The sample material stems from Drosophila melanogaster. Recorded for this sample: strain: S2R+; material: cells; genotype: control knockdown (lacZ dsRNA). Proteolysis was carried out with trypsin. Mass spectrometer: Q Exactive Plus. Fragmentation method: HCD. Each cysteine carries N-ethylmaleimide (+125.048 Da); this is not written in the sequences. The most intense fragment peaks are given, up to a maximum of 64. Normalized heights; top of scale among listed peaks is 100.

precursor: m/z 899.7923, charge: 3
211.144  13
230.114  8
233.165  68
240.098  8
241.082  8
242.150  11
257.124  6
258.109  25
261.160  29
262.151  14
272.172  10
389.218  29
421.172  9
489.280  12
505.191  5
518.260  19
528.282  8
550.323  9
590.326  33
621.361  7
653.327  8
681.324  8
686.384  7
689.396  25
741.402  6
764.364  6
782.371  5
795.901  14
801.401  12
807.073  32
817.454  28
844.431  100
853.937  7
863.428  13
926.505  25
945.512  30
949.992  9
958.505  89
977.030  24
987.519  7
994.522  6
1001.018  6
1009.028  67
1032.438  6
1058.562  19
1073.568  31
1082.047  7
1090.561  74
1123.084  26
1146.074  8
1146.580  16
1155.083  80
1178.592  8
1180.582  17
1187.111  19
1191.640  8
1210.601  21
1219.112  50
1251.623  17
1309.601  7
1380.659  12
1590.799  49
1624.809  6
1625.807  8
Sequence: FLQEYTPIREM(+15.99)SIQQQVTNISR
Probability: 0.99
Runners-up: none
Modified residues: oxidation on M11; Monoisotopic mass: 2696.3592 Da; Precursor mass error: -1.5 ppm; Matched intensity: 80%; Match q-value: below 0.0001; Species: Drosophila melanogaster; Order not shown by the fragments: F1-L2, P7-I13, N19-I20, S21-R22
What each peak is: internal PI at 211.144 | internal QE-28 at 230.114 | a(2) at 233.165 | internal QE-18 at 240.098 | internal LQ at 242.150 | internal QQ at 257.124 | internal QE at 258.109 | b(2) at 261.160 | y(2) at 262.151 | b(3) at 389.218 | internal QEY at 421.172 | y(4) at 489.280 | b(4) at 518.260 | y(9)-18(2+) at 528.282 | y(5) at 590.326 | a(5) at 653.327 | b(5) at 681.324 | y(6) at 689.396 | b(6)-18 at 764.364 | b(6) at 782.371 | y(7) at 817.454 | y(14)-18(2+) at 844.431 | y(16)-64(2+) at 926.505 | y(8) at 945.512 | y(16)-17(2+) at 949.992 | y(16)(2+) at 958.505 | y(17)-64(2+) at 977.030 | y(17)(2+) at 1009.028 | y(18)-64(2+) at 1058.562 | y(9) at 1073.568 | y(18)-17(2+) at 1082.047 | y(18)(2+) at 1090.561 | y(19)-64(2+) at 1123.084 | y(19)-18(2+) at 1146.074 | y(19)-18(2+)+i at 1146.580 | y(19)(2+) at 1155.083 | y(20)-64(2+) at 1187.111 | y(20)-17(2+) at 1210.601 | y(20)(2+) at 1219.112 | b(13) at 1624.809 | b(13)+i at 1625.807